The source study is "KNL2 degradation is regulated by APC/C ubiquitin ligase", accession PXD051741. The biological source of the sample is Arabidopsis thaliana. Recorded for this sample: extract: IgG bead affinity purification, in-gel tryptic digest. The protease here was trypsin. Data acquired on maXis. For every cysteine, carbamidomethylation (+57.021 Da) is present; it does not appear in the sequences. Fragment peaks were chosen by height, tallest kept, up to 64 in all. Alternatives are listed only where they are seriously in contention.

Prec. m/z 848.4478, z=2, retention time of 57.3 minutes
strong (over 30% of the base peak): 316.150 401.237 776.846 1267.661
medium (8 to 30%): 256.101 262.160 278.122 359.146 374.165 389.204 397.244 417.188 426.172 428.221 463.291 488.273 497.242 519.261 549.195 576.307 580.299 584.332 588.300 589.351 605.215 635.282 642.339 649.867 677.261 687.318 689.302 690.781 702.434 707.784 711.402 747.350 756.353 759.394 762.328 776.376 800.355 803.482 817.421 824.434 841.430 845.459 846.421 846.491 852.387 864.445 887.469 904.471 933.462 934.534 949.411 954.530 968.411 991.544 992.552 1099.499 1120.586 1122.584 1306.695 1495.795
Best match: TVDIFEGMTLLELSK
Certainty: 99%
Mass error: +0.6 ppm; Matched intensity: 25%; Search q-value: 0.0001; Stretches of unproven order: T1-V2, L11-K15
Identified fragments: {"316.150": "b3", "576.307": "b5", "589.351": "y5", "702.434": "y6", "803.482": "y7", "934.534": "y8", "991.544": "y9", "1120.586": "y10", "1267.661": "y11", "1495.795": "y13"}